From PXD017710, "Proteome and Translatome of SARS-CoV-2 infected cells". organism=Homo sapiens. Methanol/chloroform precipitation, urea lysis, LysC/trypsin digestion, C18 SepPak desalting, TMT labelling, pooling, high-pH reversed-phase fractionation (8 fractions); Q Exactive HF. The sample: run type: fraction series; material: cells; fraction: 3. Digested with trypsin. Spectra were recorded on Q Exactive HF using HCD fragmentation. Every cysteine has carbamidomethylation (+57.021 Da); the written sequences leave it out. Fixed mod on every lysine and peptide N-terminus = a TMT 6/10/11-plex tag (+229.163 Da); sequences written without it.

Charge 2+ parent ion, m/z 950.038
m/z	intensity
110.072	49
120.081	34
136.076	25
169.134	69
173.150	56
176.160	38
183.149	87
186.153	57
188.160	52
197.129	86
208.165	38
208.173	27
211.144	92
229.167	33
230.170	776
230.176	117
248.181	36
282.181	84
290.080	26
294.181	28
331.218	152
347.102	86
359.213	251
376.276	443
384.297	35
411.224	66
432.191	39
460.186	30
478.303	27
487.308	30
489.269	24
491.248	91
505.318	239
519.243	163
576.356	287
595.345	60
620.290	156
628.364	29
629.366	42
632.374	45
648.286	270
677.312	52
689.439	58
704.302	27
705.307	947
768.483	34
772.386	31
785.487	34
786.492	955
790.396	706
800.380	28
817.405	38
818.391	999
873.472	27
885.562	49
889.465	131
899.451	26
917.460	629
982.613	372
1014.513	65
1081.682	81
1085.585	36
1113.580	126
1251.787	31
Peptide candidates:
1. ECEGIVPVPLAEK	0.99
Chemical formula: C79[13C]8H145N17[15N]2O25S
Bonds covered: 12 of 12
Source protein: Small ribosomal subunit protein bS6m (MRPS6, P82932)
Taxon: Homo sapiens
Residues the ladder does not order: none
Matched peaks:
110.072	49	?
120.081	34	?
136.076	25	?
169.134	69	internal-VP-CO
173.150	56	?
176.160	38	?
183.149	87	internal-PL-CO
186.153	57	?
188.160	52	?
197.129	86	internal-VP
208.165	38	?
208.173	27	?
211.144	92	internal-PL
229.167	33	?
230.170	776	intact tag
230.176	117	?
248.181	36	?
282.181	84	internal-PLA
290.080	26	internal-CE
294.181	28	internal-PVP
331.218	152	a(1)
347.102	86	internal-CEG
359.213	251	b(1)
376.276	443	y(1)
384.297	35	?
411.224	66	internal-PLAE
432.191	39	?
460.186	30	internal-CEGI
478.303	27	internal-PVPLA
487.308	30	y(2)-H2O
489.269	24	?
491.248	91	a(2)
505.318	239	y(2)
519.243	163	b(2)
576.356	287	y(3)
595.345	60	?
620.290	156	a(3)
628.364	29	?
629.366	42	?
632.374	45	?
648.286	270	b(3)
677.312	52	a(4)
689.439	58	y(4)
704.302	27	?
705.307	947	b(4)
768.483	34	y(5)-H2O
772.386	31	?
785.487	34	?
786.492	955	y(5)
790.396	706	a(5)
800.380	28	b(5)-H2O
817.405	38	?
818.391	999	b(5)
873.472	27	?
885.562	49	y(6)
889.465	131	a(6)
899.451	26	b(6)-H2O
917.460	629	b(6)
982.613	372	y(7)
1014.513	65	b(7)
1081.682	81	y(8)
1085.585	36	a(8)
1113.580	126	b(8)
1251.787	31	y(10)